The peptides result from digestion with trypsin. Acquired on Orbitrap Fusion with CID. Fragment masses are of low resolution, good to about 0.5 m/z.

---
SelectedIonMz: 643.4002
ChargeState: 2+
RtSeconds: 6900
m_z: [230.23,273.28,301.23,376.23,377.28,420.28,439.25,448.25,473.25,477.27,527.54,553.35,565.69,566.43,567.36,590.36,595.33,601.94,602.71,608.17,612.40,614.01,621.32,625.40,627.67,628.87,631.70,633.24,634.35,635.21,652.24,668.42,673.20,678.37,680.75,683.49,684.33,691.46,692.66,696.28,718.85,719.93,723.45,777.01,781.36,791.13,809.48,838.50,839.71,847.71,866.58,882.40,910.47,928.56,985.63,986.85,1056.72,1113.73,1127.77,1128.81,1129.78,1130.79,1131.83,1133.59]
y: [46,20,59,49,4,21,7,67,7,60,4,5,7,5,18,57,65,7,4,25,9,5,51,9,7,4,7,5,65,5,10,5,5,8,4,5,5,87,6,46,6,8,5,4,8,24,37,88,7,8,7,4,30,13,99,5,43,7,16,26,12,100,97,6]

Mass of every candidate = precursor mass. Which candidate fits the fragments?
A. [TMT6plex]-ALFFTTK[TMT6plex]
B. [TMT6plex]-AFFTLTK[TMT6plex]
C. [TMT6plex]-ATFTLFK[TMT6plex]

Best fit: B

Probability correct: 99%
Interpreted peaks: y6 (985.63); y5 (838.50); y4 (691.46); b2 (448.25); b3 (595.33); prec-H2O^2 (634.35); y2 (477.27); b1 (301.23); y3 (590.36); y1 (376.23); b4 (696.28); b5 (809.48); b6 (910.47); a2 (420.28); a1 (273.28); a3 (567.36); a5 (781.36); b4-H2O (678.37); y4 iso1 (692.66); a4 (668.42); y1 iso1 (377.28)